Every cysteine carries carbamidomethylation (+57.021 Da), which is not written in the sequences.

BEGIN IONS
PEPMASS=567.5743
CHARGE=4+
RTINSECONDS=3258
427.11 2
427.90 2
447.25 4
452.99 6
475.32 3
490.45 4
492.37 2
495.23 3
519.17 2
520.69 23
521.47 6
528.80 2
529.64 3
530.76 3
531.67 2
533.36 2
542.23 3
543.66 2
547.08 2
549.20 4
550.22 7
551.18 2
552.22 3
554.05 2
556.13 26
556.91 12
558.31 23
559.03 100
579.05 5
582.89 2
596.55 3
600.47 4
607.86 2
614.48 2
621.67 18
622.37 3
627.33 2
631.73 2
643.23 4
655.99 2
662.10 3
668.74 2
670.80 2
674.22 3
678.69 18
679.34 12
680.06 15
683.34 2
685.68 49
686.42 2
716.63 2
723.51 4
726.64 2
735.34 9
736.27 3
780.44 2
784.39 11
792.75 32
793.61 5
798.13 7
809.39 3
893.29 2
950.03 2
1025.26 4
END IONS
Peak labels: y9^2+ = 520.69, y10^2+ = 556.13, y11^2+ = 621.67, y12^2+ = 678.69, y13^2+ = 735.34, y14^2+ = 792.75, y19^3+ = 685.68, b7 = 683.34, b8-H2O = 780.44, y19-H2O^3+ or y19-NH3^3+ = 680.06, y14-NH3^2+ or y14-H2O^2+ = 784.39
Ranked matches:
1. VLAGQTLDINMAGEPK[+6.0201]PNR[+6.0201]PK[+6.0201] (99%)
Elemental formula: C79[13C]18H165N29O30S; Theoretical neutral mass: 2266.2602 Da; Cleavages seen: 7 of 20; Precursor neutral mass: 2266.268 Da; Order taken from the database: V1-L2, A3-L7, G13-K21

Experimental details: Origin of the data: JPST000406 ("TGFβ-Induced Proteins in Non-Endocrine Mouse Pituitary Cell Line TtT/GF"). The sample material stems from Mus musculus. Sample conditions: strain: TtT/GF; material: cultured cells; silac mix: vehicle (light) and SB431542 TGFβ receptor I inhibitor (heavy); fraction: fraction 22. The proteins underwent trypsin digestion. MS used: LTQ Orbitrap. MS2 resolution: low (0.5 m/z tolerance).